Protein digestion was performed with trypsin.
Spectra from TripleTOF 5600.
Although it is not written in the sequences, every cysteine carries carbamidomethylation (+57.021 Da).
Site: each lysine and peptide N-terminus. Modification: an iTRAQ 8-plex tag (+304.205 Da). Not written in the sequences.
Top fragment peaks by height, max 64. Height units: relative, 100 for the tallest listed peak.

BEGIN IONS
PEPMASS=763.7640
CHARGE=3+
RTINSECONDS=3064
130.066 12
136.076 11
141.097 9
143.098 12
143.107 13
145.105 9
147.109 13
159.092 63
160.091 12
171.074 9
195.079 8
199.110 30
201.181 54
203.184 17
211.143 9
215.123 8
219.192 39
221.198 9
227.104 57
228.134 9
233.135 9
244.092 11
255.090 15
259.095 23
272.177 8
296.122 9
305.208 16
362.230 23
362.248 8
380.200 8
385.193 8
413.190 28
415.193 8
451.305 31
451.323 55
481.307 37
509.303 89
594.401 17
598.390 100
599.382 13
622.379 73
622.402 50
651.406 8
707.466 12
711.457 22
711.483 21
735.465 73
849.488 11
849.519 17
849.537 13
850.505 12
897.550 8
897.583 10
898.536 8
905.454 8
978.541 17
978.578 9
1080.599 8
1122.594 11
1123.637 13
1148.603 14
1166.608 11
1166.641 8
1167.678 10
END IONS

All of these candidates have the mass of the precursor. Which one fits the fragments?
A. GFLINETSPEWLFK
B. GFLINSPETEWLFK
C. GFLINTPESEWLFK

Selected: A, GFLINETSPEWLFK.

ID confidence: 99%
Peak labels: 451.323 (y1) | 598.390 (y2) | 711.483 (y3) | 897.550 (y4) | 1123.637 (y6) | 362.230 (b1) | 509.303 (b2) | 622.379 (b3) | 735.465 (b4) | 849.519 (b5) | 978.541 (b6) | 1166.641 (b8) | 1148.603 (b8-H2O) | 481.307 (a2) | 594.401 (a3) | 227.104 (internal PE) | 228.134 (internal IN) | 244.092 (internal NE) | 159.092 (imm W)